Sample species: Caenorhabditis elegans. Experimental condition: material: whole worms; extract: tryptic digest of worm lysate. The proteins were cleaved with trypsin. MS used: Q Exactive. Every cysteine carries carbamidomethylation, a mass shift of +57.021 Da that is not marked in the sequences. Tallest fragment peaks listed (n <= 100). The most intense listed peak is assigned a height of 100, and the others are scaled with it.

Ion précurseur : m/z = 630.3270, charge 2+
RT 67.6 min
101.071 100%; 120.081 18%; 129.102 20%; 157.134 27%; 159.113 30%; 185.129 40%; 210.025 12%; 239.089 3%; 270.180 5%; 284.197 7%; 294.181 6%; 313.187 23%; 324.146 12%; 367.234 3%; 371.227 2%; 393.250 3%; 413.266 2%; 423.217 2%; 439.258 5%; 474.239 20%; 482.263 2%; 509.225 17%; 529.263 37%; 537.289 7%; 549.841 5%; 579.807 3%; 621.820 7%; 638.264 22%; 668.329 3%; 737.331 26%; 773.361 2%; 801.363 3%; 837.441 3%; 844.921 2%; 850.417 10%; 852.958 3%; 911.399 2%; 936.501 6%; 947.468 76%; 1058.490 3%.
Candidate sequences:
1. IAQPIVECMAK | high
PTMs: only the fixed ones | Elemental formula: C54H94N14O16S2 | Monoisotopic mass: 1258.6414 Da | Precursor mass error: -1.5 ppm | Matched intensity: 74% | Bond coverage: 6 of 10 | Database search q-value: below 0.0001 | Protein: DUF19 domain-containing protein (CELE_F55B11.2, O17891) | Organism: Caenorhabditis elegans | Observed mass: 1258.639 Da
Peak annotations:
101.071,immonium Q
947.468,y(8)
185.129,b(2)
529.263,y(9)-18^2+
157.134,a(2)
737.331,y(6)
313.187,b(3)
638.264,y(5)
474.239,y(8)^2+
129.102,y(1)-18
509.225,y(4)
850.417,y(7)
621.820,p-17^2+
439.258,PIVE internal